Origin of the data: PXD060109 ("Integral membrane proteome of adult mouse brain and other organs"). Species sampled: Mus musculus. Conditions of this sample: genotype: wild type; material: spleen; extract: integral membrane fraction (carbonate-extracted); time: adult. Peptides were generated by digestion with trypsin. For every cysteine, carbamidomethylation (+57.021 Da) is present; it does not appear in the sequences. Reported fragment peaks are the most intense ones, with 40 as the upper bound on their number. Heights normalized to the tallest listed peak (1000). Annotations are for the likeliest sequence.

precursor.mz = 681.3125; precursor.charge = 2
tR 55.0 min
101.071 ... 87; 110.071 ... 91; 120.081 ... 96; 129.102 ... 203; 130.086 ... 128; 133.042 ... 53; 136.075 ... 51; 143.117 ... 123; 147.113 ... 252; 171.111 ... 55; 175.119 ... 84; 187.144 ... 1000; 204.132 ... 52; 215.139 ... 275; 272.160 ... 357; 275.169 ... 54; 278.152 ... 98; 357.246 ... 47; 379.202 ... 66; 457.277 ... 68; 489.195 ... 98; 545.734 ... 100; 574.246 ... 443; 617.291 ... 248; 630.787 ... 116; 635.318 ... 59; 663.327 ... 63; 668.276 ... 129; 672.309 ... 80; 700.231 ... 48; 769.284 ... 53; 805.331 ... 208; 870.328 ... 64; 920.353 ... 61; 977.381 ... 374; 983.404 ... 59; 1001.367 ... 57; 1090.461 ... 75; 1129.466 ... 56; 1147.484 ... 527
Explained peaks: 147.113 = y1 +K | 278.152 = y2 +M | 379.202 = y3 +T | 668.276 = y5 +CE | 805.331 = y6 +H | 920.353 = y7 +D | 977.381 = y8 +G | 489.195 = y8 2+ | 1090.461 = y9 +L | 545.734 = y9 2+ | 1147.484 = y10 +G | 574.246 = y10 2+ | 630.787 = y11 2+ +L | 215.139 = b2 +TL | 272.160 = b3 +G | 129.102 = y1-H2O | 130.086 = y1-NH3 | 1129.466 = y10-H2O | 187.144 = a2 | 672.309 = parent-H2O 2+ | 143.117 = LG-CO internal | 171.111 = LG internal | 110.071 = H immonium | 133.042 = C(cam) immonium
Rank 1: TLGLGDHCETMK
ID confidence: very high, 99%
Molecular formula: C55H92N16O20S2 | Precursor error: -0.8 ppm | Bonds covered: 10 of 11 | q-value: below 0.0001 | Precursor neutral mass: 1360.610 Da | Order not shown by the fragments: C8-E9